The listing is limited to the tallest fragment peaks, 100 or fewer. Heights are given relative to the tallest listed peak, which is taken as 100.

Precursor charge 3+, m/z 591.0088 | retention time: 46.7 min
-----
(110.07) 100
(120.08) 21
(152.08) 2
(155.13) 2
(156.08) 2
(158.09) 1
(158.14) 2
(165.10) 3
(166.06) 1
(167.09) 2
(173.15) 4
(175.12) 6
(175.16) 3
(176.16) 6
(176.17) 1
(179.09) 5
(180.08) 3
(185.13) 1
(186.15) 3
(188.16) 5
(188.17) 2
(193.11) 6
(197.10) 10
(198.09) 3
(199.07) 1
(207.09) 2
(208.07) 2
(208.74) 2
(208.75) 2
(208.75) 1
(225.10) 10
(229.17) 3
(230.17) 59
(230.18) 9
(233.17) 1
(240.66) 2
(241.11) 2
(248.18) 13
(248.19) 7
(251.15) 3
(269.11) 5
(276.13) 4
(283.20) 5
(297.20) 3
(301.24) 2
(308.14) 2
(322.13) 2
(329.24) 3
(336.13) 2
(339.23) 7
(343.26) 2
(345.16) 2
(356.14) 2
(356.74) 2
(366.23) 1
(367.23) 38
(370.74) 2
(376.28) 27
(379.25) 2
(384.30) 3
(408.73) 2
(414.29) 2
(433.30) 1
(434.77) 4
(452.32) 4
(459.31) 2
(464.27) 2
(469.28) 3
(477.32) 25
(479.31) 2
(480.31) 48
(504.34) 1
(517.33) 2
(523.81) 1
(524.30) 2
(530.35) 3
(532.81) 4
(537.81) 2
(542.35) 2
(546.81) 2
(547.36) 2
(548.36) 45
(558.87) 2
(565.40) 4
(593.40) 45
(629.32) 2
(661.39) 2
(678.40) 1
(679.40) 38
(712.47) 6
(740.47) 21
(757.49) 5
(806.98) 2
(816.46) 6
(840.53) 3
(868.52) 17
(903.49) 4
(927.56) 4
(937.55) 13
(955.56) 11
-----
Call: [TMT6plex]-HLLFQSHMATK[TMT6plex] (prob. 0.99)
Chemical formula: C75[13C]8H133N19[15N]2O19S | Calculated mass: 1770.0016 Da | Intensity explained: 78% | Protein match: Septin-10 (SEPTIN10, Q9P0V9) | Position in protein: 9-19 | Neutral mass: 1770.005 Da
Fragment annotation:
* 110.07 = immonium H
* 120.08 = immonium F
* 197.10 = SH-CO internal
* 207.09 = SH-H2O internal
* 225.10 = SH internal
* 230.17 = intact tag
* 240.66 = b2^2
* 241.11 = HM-CO internal
* 269.11 = HM internal
* 276.13 = FQ internal
* 297.20 = b3^2
* 339.23 = a1
* 356.14 = SHM internal
* 367.23 = b1
* 370.74 = b4^2
* 376.28 = y1
* 408.73 = y5^2
* 434.77 = b5^2
* 452.32 = a2
* 459.31 = y2-H2O
* 469.28 = b6-H2O^2
* 477.32 = y2
* 480.31 = b2
* 530.35 = y3-H2O
* 537.81 = b7-H2O^2
* 546.81 = b7^2
* 548.36 = y3
* 565.40 = a3
* 593.40 = b3
* 661.39 = y4-H2O
* 679.40 = y4
* 712.47 = a4
* 740.47 = b4
* 816.46 = y5
* 840.53 = a5
* 868.52 = b5
* 903.49 = y6
* 927.56 = a6
* 937.55 = b6-H2O
* 955.56 = b6

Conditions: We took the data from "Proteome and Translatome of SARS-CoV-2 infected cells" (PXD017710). The sample comes from Homo sapiens. The sample: run type: fraction series; material: cells; fraction: 8. Digested with trypsin. How were the spectra acquired? On Q Exactive HF, using HCD.